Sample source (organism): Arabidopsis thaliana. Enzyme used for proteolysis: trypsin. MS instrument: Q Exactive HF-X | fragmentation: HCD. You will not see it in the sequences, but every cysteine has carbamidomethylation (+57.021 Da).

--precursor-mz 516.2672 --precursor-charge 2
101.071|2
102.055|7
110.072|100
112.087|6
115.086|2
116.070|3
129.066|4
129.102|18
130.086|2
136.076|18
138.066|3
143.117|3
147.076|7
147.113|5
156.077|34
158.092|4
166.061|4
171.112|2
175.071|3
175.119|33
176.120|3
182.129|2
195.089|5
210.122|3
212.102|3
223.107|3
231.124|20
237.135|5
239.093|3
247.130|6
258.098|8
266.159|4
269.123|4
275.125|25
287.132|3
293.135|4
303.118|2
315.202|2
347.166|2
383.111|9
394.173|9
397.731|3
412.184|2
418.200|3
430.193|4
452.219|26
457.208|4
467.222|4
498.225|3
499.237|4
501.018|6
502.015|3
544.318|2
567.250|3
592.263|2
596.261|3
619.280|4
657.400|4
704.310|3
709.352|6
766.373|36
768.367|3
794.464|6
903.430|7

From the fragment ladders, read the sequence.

A neutral mass of 1030.520 Da follows from the precursor at m/z 516.2672 with charge 2+.

Take water plus a proton (19.018) as the start and read the y series from the C-terminus:
y1 175.119: +156.101 = R
y3 467.222: +292.103 = maybe E + Y; order not shown
y4 596.261: +129.039 = E
y5 709.352: +113.091 = L/I
y6 766.373: +57.021 = G
y7 903.430: +137.057 = H
Remaining mass between the last y ion and MH+: 128.10 = K

What the steps support is KHGLE<gap 292.103>R; they leave the rest open. I and L are not distinguished.

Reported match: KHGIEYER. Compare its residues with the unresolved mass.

YE weighs 292.106, for the gap of 292.103.
Total: 1030.520 Da calculated, 1030.520 Da from the precursor.

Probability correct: 99%
Matched peaks:
102.06  immonium E
110.07  immonium H
112.09  immonium R-NH3
136.08  immonium Y
143.12  GI-CO internal
158.09  y1-NH3
171.11  GI internal
175.12  y1
195.09  HG internal
210.12  b4-NH3(2+)
266.16  b2
287.13  y2-NH3
452.22  y7(2+)
467.22  y3
596.26  y4
709.35  y5
766.37  y6
903.43  y7